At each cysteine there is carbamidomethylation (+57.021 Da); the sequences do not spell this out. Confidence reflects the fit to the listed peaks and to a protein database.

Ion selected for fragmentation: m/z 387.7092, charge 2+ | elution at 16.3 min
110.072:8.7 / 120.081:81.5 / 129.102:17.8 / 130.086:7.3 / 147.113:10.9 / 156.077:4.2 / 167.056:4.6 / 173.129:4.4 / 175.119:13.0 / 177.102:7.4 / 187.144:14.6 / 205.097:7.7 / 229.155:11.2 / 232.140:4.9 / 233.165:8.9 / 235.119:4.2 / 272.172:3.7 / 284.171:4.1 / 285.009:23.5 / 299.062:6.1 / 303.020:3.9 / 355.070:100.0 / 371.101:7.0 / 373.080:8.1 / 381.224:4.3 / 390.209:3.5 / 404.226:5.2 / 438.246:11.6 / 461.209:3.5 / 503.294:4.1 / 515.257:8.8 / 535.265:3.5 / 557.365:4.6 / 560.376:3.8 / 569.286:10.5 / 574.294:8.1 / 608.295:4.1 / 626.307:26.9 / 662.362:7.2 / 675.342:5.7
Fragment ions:
a2	173.129
y1	175.119
y2	232.140
y4	461.209
y5	574.294
y6	675.342
Interpretation: VTLNDGR - 0.90
Mods: none
Chemical formula: C31H55N11O12
Mass error: +0.9 ppm
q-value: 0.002
Protein: Sm protein B (A0A0F7SMQ1)
Residues: 10-16
Order taken from the database: N4-D5

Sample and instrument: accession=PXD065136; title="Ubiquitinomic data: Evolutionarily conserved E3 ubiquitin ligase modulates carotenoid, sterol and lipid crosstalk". The sample derives from Phaffia rhodozyma. Sample details: strain: CBS 6938; genotype: wild type; material: cells; time: 12 h culture; extract: K-ε-GG ubiquitin remnant peptide enrichment. The peptides result from digestion with trypsin. The instrument in this experiment was Q Exactive HF-X; ions were fragmented by HCD.